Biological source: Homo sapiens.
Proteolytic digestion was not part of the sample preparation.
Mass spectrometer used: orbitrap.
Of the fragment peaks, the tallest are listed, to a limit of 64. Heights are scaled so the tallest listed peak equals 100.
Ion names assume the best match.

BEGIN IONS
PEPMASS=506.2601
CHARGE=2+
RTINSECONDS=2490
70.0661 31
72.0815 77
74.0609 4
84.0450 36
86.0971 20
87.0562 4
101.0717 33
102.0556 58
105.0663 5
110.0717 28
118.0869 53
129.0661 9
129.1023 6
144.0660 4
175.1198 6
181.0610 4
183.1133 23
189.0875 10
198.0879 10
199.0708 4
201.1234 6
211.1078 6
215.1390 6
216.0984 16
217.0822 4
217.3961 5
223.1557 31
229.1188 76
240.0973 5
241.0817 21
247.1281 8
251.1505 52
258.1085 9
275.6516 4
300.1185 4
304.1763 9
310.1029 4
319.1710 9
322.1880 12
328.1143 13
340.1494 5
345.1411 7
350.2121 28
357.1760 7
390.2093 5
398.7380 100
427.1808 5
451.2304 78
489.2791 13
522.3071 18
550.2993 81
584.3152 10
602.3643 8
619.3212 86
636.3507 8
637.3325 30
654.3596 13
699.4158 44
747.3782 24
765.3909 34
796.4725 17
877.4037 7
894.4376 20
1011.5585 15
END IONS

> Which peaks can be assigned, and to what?
y1 at 118.0869; y2 at 247.1281; b2 at 251.1505; b3 at 322.1880; b4 at 451.2304; b5 at 550.2993; b5++ at 275.6516; b6 at 637.3325; b6++ at 319.1710; b7 at 765.3909; b8 at 894.4376; y2-H2O at 229.1188; y3-H2O at 357.1760; b3-H2O at 304.1763; b6-H2O at 619.3212; b7-H2O at 747.3782; b8-NH3 at 877.4037; a2 at 223.1557; a5 at 522.3071; internal SQ-H2O at 198.0879; internal SQ at 216.0984; internal QE-H2O at 240.0973; internal QE at 258.1085; internal SQE at 345.1411; imm. V at 72.0815; imm. E-H2O at 84.0450; imm. L/I at 86.0971; imm. Q at 101.0717; imm. E at 102.0556; imm. H at 110.0717

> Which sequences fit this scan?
{"HIAEVSQEV": "99%"}

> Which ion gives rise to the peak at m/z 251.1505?
m/z 251.1505 corresponds to b2, i.e. the first 2 residues (HI), charge 1+.

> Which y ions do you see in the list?
y1 and y2.

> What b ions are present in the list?
b2, b3, b4, b5, b6, b7 and b8.